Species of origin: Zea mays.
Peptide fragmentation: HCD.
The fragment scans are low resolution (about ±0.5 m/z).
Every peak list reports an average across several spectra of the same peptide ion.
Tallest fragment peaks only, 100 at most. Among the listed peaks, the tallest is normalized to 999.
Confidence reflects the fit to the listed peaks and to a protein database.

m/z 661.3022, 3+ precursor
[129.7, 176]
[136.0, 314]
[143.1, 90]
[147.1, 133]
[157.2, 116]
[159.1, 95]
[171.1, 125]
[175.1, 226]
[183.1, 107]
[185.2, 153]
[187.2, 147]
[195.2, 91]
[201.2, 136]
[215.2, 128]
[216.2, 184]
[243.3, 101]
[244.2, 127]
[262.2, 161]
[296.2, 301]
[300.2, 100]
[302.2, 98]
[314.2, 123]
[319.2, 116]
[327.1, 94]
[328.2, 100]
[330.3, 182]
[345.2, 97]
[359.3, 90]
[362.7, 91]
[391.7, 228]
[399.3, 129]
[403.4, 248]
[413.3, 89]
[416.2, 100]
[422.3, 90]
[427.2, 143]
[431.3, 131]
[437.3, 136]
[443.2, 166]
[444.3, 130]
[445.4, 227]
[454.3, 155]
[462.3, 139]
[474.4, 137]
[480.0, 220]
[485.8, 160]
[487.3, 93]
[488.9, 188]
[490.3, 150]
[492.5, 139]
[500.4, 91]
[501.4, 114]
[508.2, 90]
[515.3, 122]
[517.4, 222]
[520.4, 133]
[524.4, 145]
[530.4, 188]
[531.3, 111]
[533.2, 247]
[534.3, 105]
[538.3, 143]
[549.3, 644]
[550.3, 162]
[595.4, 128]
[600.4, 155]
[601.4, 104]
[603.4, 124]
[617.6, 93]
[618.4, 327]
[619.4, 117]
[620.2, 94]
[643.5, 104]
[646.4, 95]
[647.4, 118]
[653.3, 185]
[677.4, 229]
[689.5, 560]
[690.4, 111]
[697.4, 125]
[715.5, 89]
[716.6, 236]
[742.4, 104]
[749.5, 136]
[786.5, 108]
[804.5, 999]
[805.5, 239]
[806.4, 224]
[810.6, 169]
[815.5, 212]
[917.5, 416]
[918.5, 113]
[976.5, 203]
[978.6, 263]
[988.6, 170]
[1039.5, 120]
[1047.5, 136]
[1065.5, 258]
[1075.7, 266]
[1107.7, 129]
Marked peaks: y7 (804.5) | y6 (689.5) | y8 (917.5) | y5 (618.4) | b3 (296.2) | y10 (1075.7) | b10 (1065.5) | y3 (403.4) | y7 isotope (805.5) | b6 (677.4) | y1 (175.1) | y4 (517.4) | b9-H2O (976.5) | b5 (530.4) | y12(2+) (653.3) | y9 (988.6) | b4 (443.2) | y5-H2O (600.4) | b8(2+) (454.3) | y10(2+) (538.3) | b10-H2O (1047.5) | b12(2+) (647.4) | y5 isotope (619.4) | y1-H2O (157.2) | y8 isotope (918.5) | y6 isotope (690.4) | b2 (195.2) | y4-NH3 (500.4)
Possible sequences:
1. HGTFSM(+15.99)ETSALDATNVER	near certain
PTMs: oxidation on M6; Monoisotopic mass: 1980.8847 Da; Cleavages seen: 14 of 17; Residues the ladder does not order: H1-G2, E7-T8, V16-E17